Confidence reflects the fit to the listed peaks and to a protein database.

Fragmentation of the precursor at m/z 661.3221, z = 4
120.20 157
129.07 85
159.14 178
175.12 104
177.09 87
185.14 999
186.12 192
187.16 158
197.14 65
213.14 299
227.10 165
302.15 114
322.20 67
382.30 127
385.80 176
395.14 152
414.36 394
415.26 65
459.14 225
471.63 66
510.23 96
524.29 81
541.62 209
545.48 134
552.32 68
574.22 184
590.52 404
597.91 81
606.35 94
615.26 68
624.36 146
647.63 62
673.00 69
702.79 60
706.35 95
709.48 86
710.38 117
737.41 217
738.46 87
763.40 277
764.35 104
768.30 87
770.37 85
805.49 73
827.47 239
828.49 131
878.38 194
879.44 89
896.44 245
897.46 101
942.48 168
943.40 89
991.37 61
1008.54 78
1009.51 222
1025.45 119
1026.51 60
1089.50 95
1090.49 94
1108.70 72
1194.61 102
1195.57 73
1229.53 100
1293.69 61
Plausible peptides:
  IVSVDLHTDQIQGFFDGPVDHM(+15.99)R: 0.99
Modifications: oxidation on M22 | Monoisotopic mass: 2641.2595 Da | Precursor mass error: -0.1 ppm | Share of listed intensity explained: 44% | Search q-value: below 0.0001 | Source protein: Ribose-phosphate pyrophosphokinase (prs, I7FK71) | Protein's organism: Mycolicibacterium smegmatis | Neutral mass: 2641.259 Da | Order not shown by the fragments: I1-V2, S3-D5, H7-Q10, I11-Q12, G13-F14, P18-V19
Peak assignments: y1 175.12, y2 322.20, y3 459.14, y4 574.22, y6 770.37, y6^2 385.80, y7 827.47, y7^2 414.36, y8 942.48, y8^2 471.63, y9 1089.50, y9^2 545.48, y11 1293.69, y11^2 647.63, y17^2 1008.54, y18^3 710.38, b2 213.14, b10 1108.70, a2 185.14, y13^2 or b14-H2O^2 768.30, imm(F) 120.20, y7 isotope 828.49, y8 isotope 943.40

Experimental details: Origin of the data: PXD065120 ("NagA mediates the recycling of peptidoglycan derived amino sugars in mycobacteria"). The analysed material came from Mycolicibacterium smegmatis. Whole-cell proteomics of Mycobacterium smegmatis wild type and a nagA deletion mutant grown in 7H9 medium to mid-exponential phase. The study asks how loss of the GlcNAc-6-P deacetylase NagA changes cell wall related protein abundance. Sample details: material: whole cells; medium: Middlebrook 7H9; time: mid-exponential phase (OD600 0.8); genotype: nagA deletion mutant. Protease for the digest: trypsin. The spectra were recorded on Orbitrap Fusion. Fragment tolerance: 0.5 m/z.